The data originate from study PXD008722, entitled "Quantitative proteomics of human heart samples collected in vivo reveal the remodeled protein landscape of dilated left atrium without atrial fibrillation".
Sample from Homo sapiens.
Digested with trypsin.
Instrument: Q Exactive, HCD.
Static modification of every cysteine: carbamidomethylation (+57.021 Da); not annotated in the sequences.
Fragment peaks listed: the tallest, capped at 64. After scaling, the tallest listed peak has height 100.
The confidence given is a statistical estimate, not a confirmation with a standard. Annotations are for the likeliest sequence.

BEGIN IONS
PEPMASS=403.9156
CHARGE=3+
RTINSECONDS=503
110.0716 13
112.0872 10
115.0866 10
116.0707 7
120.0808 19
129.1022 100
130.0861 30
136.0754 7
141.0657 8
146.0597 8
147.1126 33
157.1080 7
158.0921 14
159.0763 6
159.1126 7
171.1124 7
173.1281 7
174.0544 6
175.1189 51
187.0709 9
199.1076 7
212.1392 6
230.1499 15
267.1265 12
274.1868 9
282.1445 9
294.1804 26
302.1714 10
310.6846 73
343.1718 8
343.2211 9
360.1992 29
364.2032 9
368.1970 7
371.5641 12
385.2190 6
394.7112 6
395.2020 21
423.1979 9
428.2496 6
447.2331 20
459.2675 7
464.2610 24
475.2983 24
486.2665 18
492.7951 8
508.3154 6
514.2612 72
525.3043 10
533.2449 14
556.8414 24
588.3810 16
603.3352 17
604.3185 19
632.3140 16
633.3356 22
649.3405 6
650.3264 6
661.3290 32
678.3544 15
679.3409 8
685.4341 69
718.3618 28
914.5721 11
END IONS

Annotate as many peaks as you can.
147.1126 y1 +K; 475.2983 y4 +TAR; 588.3810 y5 +L; 685.4341 y6 +P; 343.2211 y6++; 914.5721 y8 +TK; 508.3154 y9++ +T; 556.8414 y10++ +P; 371.5641 y10+++; 525.3043 b5; 129.1022 y1-H2O; 130.0861 y1-NH3; 428.2496 internal PTTK; 112.0872 R-NH3 immonium

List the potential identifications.
PPTTKPLTARK
P(correct): 99%